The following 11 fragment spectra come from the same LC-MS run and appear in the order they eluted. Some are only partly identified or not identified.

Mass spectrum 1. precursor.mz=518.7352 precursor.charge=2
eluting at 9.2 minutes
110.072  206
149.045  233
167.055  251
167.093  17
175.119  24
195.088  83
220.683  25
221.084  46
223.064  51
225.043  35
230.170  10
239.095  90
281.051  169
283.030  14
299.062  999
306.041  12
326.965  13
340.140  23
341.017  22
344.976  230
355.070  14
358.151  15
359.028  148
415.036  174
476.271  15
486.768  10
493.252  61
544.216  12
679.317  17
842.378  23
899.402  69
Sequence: HGYADFGNR 90%
Cleavages seen: 5 of 8; Protein match: Chaperone protein HtpG (htpG, A0ABX6NKX9); Protein positions: 385-393; Protein's organism: Oceanidesulfovibrio marinus; Precursor neutral mass: 1035.456 Da; Order not fixed by the main ion series: A4-D5, F6-N8
Peaks accounted for: 110.07 -> Imm-H, 167.09 -> a2, 175.12 -> y1, 195.09 -> b2, 340.14 -> b3-H2O, 358.15 -> b3, 493.25 -> y4, 544.22 -> b5, 679.32 -> y6, 842.38 -> y7, 899.40 -> y8

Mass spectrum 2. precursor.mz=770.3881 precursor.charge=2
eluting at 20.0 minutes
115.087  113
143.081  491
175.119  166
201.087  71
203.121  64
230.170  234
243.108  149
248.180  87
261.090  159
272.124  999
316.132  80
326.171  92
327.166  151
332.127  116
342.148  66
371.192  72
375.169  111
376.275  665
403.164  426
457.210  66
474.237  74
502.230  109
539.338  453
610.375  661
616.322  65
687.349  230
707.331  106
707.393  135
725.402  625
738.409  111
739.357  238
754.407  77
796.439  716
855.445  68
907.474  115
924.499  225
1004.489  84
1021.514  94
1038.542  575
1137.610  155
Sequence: AAEMVNQADAYK[+229.1629] 99%
Cleavages seen: 10 of 11; Protein match: Protein HflK (hflK, A0A6P1ZMT4); Protein positions: 263-274; Protein's organism: Oceanidesulfovibrio marinus; Precursor neutral mass: 1538.762 Da; Order not fixed by the main ion series: none
Peaks accounted for: 115.09 -> a2, 143.08 -> b2, 201.09 -> int(AE), 230.17 -> cleaved tag, 243.11 -> int(NQ), 261.09 -> int(EM), 272.12 -> b3, 332.13 -> int(AEM), 375.17 -> a4, 376.28 -> y1, 403.16 -> b4, 474.24 -> a5, 502.23 -> b5, 539.34 -> y2, 610.38 -> y3, 707.39 -> y4-H2O, 725.40 -> y4, 796.44 -> y5, 907.47 -> y6-NH3, 924.50 -> y6, 1021.51 -> y7-NH3, 1038.54 -> y7, 1137.61 -> y8

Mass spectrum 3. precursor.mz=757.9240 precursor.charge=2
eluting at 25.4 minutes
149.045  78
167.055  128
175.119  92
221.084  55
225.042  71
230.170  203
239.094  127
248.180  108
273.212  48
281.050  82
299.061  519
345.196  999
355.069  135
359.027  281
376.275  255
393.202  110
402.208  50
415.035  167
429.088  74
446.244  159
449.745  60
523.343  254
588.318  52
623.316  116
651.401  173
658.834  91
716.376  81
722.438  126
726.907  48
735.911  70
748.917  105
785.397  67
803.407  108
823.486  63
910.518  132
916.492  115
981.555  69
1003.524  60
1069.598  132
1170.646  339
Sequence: [+229.1629]-N[+0.9840]TPGGPVLVSSTR 55%
Precursor neutral mass: 1513.833 Da
Peaks accounted for: 175.12 -> y1, 230.17 -> cleaved tag, 345.20 -> b1, 446.24 -> b2, 748.92 -> prec-H2O++, 1069.60 -> y11, 1170.65 -> y12

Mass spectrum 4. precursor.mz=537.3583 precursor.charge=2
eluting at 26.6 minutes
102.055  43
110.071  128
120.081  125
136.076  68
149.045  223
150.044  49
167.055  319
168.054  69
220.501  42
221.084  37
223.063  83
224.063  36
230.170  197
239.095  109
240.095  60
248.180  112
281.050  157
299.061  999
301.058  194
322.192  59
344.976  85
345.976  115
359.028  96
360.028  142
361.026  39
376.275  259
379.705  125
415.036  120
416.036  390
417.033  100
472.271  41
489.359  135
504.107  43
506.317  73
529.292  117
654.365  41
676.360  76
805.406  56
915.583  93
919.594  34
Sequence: [+229.1629]-GGGALLK[+229.1629] 60%
Precursor neutral mass: 1072.702 Da
Peaks accounted for: 230.17 -> cleaved tag, 376.28 -> y1, 472.27 -> b4, 489.36 -> y2

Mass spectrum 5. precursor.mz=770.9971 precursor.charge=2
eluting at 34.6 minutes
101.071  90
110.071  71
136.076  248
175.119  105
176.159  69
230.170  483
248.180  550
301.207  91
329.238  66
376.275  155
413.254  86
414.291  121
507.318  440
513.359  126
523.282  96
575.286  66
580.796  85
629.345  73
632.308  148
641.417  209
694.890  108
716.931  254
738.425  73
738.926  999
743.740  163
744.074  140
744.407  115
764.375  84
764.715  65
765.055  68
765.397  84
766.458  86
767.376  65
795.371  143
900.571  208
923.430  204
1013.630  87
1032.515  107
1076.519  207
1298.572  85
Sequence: [+229.1629]-AIVQPGVVTAK[+229.1629] 75%
Precursor neutral mass: 1539.980 Da
Peaks accounted for: 101.07 -> Imm-Q, 230.17 -> cleaved tag, 301.21 -> b1, 376.28 -> y1, 414.29 -> b2, 513.36 -> b3, 641.42 -> b4, 900.57 -> y7

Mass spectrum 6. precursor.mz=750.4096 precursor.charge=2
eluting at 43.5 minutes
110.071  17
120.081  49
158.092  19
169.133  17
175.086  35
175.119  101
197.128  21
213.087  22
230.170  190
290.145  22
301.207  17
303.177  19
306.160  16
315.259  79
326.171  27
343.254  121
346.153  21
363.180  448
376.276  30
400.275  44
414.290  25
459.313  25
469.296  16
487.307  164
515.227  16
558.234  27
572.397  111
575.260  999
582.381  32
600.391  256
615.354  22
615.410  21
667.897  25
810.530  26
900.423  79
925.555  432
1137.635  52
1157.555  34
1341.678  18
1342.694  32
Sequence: [+229.1629]-LGSIPIDPDMGR 99%
Cleavages seen: 8 of 11; Protein match: Iron-sulfur cluster carrier protein (DQK91_17290, A0A6P1ZEL3); Protein positions: 242-253; Protein's organism: Oceanidesulfovibrio marinus; Precursor neutral mass: 1498.805 Da; Peptide ends: one end was not made by the enzyme; Order not fixed by the main ion series: P5-I6, P8-D9, M10-G11
Peaks accounted for: 158.09 -> y1-NH3, 175.12 -> y1, 213.09 -> int(DP), 230.17 -> cleaved tag, 315.26 -> a1, 326.17 -> int(PID), 343.25 -> b1, 346.15 -> y3-NH3, 363.18 -> y3, 400.28 -> b2, 459.31 -> a3, 469.30 -> b3-H2O, 487.31 -> b3, 558.23 -> y5-NH3, 572.40 -> a4, 575.26 -> y5, 582.38 -> b4-H2O, 600.39 -> b4, 810.53 -> b6, 900.42 -> y8, 925.56 -> b7, 1137.64 -> b9, 1157.56 -> y11

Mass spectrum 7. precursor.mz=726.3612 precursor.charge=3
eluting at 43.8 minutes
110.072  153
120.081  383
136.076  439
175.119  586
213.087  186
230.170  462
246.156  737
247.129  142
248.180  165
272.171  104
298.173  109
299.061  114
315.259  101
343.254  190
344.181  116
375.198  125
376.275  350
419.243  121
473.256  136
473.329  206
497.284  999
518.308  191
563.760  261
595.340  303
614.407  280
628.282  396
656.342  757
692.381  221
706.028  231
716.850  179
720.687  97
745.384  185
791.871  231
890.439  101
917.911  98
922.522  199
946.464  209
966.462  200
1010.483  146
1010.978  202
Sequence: [+229.1629]-LHDLVDEFPDQLEEAR with a sodium ion in place of a proton (+21.982 Da) (unlocalised) 40%
Precursor neutral mass: 2176.062 Da
Peaks accounted for: 110.07 -> Imm-H, 120.08 -> Imm-F, 175.12 -> y1, 213.09 -> int(PD), 230.17 -> cleaved tag, 246.16 -> y2, 298.17 -> b3++, 315.26 -> a1, 343.25 -> b1, 375.20 -> y3, 595.34 -> b3, 628.28 -> y10++, 716.85 -> b10++, 720.69 -> prec-NH3+++, 745.38 -> y6, 791.87 -> y13++, 917.91 -> y15++, 922.52 -> b6, 966.46 -> b14++

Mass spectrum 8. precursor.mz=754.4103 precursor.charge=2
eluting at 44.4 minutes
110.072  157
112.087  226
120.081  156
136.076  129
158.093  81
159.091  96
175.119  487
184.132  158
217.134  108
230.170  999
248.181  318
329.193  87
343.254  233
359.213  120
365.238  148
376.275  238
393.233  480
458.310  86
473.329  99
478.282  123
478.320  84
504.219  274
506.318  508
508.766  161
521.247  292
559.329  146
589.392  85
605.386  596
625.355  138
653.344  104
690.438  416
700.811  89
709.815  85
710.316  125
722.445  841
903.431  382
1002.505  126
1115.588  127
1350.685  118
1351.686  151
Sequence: [+229.1629]-YIVPLGDW[+31.9898]QR 85%
Cleavages seen: 5 of 9; Protein match: Aspartate--tRNA(Asp/Asn) ligase (aspS, A0A6P1ZJT6); Protein positions: 20-29; Protein's organism: Oceanidesulfovibrio marinus; Precursor neutral mass: 1506.806 Da; Order not fixed by the main ion series: P4-D7, W8-Q9
Peaks accounted for: 112.09 -> Imm-R-NH3, 136.08 -> Imm-Y, 158.09 -> y1-NH3, 159.09 -> Imm-W, 175.12 -> y1, 230.17 -> cleaved tag, 365.24 -> a1, 393.23 -> b1, 478.32 -> a2, 504.22 -> y3-NH3, 506.32 -> b2, 521.25 -> y3, 605.39 -> b3, 903.43 -> y7, 1002.51 -> y8, 1115.59 -> y9

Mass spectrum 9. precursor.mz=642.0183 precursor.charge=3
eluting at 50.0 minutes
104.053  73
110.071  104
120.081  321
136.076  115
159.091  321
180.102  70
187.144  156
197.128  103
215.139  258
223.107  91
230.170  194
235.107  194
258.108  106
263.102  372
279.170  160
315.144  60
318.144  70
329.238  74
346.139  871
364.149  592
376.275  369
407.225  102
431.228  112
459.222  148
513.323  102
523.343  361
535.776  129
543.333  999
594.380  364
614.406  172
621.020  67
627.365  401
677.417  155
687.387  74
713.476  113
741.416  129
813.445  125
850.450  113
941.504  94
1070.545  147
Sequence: [+229.1629]-PSVNWQELM[+15.9949]AFK[+229.1629] 99%
Cleavages seen: 9 of 11; Precursor neutral mass: 1923.033 Da; Order not fixed by the main ion series: P1-V3
Peaks accounted for: 104.05 -> Imm-M, 120.08 -> Imm-F, 159.09 -> Imm-W, 230.17 -> cleaved tag, 376.28 -> y1, 513.32 -> b3, 523.34 -> y2, 594.38 -> y3, 627.37 -> b4, 677.42 -> y4-CH4SO, 741.42 -> y4, 813.45 -> b5, 941.50 -> b6, 1070.55 -> b7

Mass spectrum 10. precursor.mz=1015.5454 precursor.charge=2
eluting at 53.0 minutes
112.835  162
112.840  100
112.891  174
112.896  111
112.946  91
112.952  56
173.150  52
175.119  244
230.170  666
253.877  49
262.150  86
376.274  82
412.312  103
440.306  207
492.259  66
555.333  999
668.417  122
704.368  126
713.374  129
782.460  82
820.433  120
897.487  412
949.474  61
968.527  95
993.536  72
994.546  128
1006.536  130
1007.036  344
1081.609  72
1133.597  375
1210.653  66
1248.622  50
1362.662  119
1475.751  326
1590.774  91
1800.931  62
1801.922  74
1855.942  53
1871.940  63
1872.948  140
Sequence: [+229.1629]-PLDINDALENTIMVSR 99%
Cleavages seen: 11 of 15; Precursor neutral mass: 2029.076 Da; Order not fixed by the main ion series: P1-L2, N10-I12, M13-V14
Peaks accounted for: 175.12 -> y1, 230.17 -> cleaved tag, 262.15 -> y2, 412.31 -> a2, 440.31 -> b2, 492.26 -> y4, 555.33 -> b3, 668.42 -> b4, 782.46 -> b5, 820.43 -> y7, 897.49 -> b6, 949.47 -> y8, 968.53 -> b7, 1006.54 -> prec-H2O++, 1007.04 -> prec-NH3++, 1081.61 -> b8, 1133.60 -> y10, 1210.65 -> b9, 1248.62 -> y11, 1362.66 -> y12, 1475.75 -> y13, 1590.77 -> y14

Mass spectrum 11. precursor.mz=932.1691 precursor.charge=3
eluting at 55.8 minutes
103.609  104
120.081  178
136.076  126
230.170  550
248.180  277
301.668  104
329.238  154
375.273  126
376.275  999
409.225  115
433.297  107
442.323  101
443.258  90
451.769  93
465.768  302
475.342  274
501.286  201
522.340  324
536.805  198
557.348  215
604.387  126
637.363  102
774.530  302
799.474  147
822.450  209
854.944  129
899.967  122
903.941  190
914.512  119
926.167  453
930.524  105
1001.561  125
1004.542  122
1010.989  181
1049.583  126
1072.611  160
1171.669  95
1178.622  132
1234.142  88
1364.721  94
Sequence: [+229.1629]-VLDSAVANAEQLGGVDVDSLVVK[+229.1629] with a calcium ion in place of two protons (+37.947 Da); the site is not settled 40%
Precursor neutral mass: 2793.485 Da
Peaks accounted for: 230.17 -> cleaved tag, 329.24 -> b1, 376.28 -> y1, 442.32 -> b2, 475.34 -> y2, 557.35 -> b3, 774.53 -> y5, 926.17 -> prec-H2O+++

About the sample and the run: The sample was obtained from Oceanidesulfovibrio marinus. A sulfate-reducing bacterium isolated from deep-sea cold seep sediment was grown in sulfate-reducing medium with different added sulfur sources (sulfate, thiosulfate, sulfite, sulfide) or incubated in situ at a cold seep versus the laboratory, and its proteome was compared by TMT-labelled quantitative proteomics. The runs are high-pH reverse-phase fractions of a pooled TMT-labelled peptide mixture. Protease: trypsin. Fragmentation: HCD; instrument: Q Exactive Plus.